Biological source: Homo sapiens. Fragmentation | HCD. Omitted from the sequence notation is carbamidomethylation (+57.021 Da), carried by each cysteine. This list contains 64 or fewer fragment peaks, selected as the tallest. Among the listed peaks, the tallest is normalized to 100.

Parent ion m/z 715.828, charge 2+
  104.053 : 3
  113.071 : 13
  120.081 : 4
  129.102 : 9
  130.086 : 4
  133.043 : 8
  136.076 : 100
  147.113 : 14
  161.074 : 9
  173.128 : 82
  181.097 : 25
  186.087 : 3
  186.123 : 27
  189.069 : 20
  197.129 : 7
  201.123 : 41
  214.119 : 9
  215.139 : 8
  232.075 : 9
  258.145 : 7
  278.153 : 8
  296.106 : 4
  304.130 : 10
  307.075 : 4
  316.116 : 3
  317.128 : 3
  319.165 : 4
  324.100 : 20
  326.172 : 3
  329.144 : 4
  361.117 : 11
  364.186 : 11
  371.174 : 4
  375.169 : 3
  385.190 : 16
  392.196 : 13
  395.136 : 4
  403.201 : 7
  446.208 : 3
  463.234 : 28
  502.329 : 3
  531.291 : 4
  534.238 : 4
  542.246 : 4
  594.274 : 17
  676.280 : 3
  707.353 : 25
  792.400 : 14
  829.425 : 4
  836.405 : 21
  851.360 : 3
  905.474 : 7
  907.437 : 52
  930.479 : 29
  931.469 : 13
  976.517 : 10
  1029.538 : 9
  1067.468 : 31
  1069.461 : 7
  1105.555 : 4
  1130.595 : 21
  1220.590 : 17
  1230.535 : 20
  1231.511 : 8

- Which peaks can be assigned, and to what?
  y1 147.113, y2 278.153, y3 392.196, y4 463.234, y5 594.274, y6 707.353, y7 836.405, y8 907.437, y9 1067.468, y9^2 534.238, y10 1230.535, b2 201.123, b3 364.186, y1-H2O 129.102, y1-NH3 130.086, y3-NH3 375.169, y4-NH3 446.208, a2 173.128, int AN 186.087, int CA 232.075, int YC-CO 296.106, int MAN 317.128, int YC 324.100, int CAE 361.117, int YCA 395.136, Imm-M 104.053, Imm-C(cam) 133.043, Imm-Y 136.076

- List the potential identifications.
  SLYCAELMANMK
Conf.: very strong

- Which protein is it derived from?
  Nucleolar transcription factor 1 (UBTF, P17480), residues 306 to 317.

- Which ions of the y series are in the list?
  y1, y2, y3, y4, y5, y6, y7, y8, y9 and y10.